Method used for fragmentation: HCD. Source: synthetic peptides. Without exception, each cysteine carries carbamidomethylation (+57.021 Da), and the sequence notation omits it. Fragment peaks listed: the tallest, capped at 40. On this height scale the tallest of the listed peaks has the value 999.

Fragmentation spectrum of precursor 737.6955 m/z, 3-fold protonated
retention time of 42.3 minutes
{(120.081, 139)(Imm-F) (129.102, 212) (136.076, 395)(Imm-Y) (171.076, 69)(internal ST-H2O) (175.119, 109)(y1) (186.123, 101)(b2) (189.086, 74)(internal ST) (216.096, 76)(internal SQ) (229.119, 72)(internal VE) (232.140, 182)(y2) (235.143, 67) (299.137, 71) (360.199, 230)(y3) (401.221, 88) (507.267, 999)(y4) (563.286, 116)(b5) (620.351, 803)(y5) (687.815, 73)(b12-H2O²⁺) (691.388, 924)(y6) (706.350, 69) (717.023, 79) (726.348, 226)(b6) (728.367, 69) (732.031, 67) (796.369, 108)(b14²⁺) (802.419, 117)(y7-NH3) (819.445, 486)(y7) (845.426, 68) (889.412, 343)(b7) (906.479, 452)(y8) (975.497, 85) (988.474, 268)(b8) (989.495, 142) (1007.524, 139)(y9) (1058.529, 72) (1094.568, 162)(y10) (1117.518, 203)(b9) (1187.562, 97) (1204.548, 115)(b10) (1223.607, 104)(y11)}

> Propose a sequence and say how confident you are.
#1 GKVYDYYVESTSQAIFQGR - 99%

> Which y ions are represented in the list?
y1, y2, y3, y4, y5, y6, y7, y8, y9, y10 and y11.

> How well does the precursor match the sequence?
The computed m/z is 737.6954; the error is therefore +0.1 ppm.